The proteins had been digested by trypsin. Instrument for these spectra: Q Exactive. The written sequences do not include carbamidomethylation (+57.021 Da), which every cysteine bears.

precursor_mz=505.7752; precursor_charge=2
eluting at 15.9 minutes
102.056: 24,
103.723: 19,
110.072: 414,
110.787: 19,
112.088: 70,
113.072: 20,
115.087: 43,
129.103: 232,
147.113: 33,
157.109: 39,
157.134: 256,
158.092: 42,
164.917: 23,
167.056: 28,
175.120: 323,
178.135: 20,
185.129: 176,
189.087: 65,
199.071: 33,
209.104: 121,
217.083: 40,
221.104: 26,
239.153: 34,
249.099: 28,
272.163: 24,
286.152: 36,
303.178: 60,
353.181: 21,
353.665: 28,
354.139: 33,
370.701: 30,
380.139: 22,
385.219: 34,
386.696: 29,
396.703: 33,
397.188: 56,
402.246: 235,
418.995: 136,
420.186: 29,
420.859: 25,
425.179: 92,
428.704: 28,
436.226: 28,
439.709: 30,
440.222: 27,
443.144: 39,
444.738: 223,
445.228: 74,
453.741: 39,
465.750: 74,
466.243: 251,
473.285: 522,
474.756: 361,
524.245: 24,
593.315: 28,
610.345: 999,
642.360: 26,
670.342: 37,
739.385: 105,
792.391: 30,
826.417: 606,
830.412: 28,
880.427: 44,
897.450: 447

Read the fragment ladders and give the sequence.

The precursor appears at m/z 505.7752 with charge 2+; its neutral mass is 1009.536 Da.

Start at 19.018 (water plus a proton) and follow the y series from the C-terminus:
y1 175.120: +156.102 = R
y2 303.178: +128.058 = Q
y3 402.246: +99.068 = V
y4 473.285: +71.039 = A
y5 610.345: +137.060 = H
y6 739.385: +129.040 = E
y7 826.417: +87.032 = S
y8 897.450: +71.033 = A
Step from the final y ion to the whole peptide (MH+): 113.09 = L/I

b series, N-terminal residue first, counted from a proton (1.007):
b2 185.129: +184.122 = tentatively A + L/I, order unknown
b3 272.163: +87.034 = S

Calculated mass 1009.530 Da; matched peptide LASEHAVQR. The ladders do not distinguish L from I.

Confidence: secure
Annotation:
ion	m/z
y1	175.120
y2	303.178
y3	402.246
y4	473.285
y5	610.345
y6	739.385
y7	826.417
y8	897.450
b2	185.129
b3	272.163
y1-18	157.109
y1-17	158.092
y2-17	286.152
y3-17	385.219
y5-17	593.315
y8-17	880.427
y8-18(2+)	440.222
a2	157.134
SE-28 internal	189.087
SE-18 internal	199.071
HA internal	209.104
SE internal	217.083
SEH internal	354.139
ASEH internal	425.179
immonium E	102.056
immonium H	110.072
immonium R-17	112.088